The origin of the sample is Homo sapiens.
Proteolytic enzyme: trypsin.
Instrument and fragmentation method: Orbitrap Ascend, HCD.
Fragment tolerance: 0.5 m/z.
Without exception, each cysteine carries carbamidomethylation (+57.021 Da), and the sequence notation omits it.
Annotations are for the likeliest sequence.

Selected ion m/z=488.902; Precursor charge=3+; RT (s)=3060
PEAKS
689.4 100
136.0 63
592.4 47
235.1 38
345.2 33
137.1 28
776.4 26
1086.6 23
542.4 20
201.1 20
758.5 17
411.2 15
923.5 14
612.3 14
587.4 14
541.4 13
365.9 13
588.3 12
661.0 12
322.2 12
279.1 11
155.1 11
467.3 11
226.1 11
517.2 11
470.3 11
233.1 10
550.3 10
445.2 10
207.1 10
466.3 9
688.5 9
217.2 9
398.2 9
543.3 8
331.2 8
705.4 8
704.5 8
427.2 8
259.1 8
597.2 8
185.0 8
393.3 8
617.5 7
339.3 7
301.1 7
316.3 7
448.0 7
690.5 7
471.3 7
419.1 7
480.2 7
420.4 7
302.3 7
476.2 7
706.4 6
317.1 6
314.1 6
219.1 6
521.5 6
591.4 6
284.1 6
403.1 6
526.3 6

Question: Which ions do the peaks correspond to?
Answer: {"279.1": "y2", "445.2": "y3", "592.4": "y4", "689.4": "y5", "923.5": "y7", "1086.6": "y8", "612.3": "y9++", "661.0": "y10++", "704.5": "y11++", "470.3": "y11+++", "542.4": "b5", "345.2": "b6++", "427.2": "y3-H2O", "758.5": "y6-H2O or b7-H2O", "776.4": "b7 or y6", "136.0": "imm Y", "543.3": "b5 isotope", "690.5": "y5 isotope"}

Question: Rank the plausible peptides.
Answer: GSPHYFSPFR[Label:13C(6)15N(4)]PY
Reliability: 99%
Other candidates: -

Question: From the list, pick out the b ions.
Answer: b5 and b6.